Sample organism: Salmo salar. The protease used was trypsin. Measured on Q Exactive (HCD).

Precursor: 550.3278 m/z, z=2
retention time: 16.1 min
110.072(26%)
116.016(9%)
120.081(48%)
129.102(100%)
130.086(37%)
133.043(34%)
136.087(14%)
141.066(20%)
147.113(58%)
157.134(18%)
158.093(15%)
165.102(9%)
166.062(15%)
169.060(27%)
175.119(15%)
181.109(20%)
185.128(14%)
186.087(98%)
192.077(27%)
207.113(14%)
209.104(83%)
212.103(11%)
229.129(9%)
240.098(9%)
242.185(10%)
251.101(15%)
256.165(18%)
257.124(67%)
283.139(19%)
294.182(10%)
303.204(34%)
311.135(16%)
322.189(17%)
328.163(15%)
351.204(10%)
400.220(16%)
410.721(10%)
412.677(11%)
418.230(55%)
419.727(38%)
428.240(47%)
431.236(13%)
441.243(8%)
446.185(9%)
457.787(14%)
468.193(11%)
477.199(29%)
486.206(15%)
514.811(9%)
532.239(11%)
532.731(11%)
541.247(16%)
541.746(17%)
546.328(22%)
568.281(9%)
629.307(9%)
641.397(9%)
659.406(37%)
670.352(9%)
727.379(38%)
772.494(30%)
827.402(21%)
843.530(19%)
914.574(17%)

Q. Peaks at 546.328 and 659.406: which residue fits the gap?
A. Delta = 113.078; match: leucine or isoleucine (L/I) (residue mass 113.084).

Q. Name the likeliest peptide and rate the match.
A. ANAALLKN(deam)GVK
Assignment confidence: 99%
Other candidates: n/a

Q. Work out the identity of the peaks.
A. {"129.102": "y1-H2O", "130.086": "y1-NH3", "147.113": "y1", "158.093": "a2", "169.060": "b2-NH3", "186.087": "b2", "229.129": "a3", "240.098": "b3-NH3", "256.165": "int AAL", "257.124": "b3", "303.204": "y3", "311.135": "b4-NH3", "328.163": "b4", "400.220": "y4-H2O", "418.230": "y4", "441.243": "b5", "457.787": "y9++", "514.811": "y10++", "546.328": "y5", "659.406": "y6", "772.494": "y7", "843.530": "y8", "914.574": "y9"}